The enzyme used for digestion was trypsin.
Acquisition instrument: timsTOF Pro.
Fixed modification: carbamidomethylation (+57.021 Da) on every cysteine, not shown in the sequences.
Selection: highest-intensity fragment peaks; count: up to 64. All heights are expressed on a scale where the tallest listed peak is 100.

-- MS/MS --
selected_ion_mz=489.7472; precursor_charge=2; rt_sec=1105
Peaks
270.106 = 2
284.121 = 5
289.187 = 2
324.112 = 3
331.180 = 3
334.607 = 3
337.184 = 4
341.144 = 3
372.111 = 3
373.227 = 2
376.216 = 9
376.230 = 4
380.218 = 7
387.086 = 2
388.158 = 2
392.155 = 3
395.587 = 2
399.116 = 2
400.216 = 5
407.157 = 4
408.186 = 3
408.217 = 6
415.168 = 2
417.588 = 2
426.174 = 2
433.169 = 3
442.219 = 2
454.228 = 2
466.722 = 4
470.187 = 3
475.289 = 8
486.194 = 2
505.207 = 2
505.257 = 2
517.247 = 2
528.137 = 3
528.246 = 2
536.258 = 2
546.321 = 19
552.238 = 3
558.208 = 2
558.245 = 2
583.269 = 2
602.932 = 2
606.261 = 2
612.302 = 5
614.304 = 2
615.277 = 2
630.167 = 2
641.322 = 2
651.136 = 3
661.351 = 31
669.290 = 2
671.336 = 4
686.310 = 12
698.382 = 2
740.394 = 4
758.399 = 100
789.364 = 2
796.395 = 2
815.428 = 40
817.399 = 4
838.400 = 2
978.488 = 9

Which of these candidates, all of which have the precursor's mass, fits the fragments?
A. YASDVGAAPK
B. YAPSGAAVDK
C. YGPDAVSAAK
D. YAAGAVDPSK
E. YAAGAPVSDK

C
b and y ions that find a matching peak: 2 for A, 2 for B, 10 for C, 3 for D and 3 for E.

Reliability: 99%
Peak assignments: 284.12: int(PDA) | 289.19: y_3 | 331.18: y_7 2+ | 341.14: int(GPDA) | 376.22: y_4 | 408.22: y_9 2+ | 415.17: b_4-H2O | 433.17: b_4 | 475.29: y_5 | 486.19: b_5-H2O | 546.32: y_6 | 661.35: y_7 | 740.39: y_8-H2O | 758.40: y_8 | 815.43: y_9 | 978.49: precursor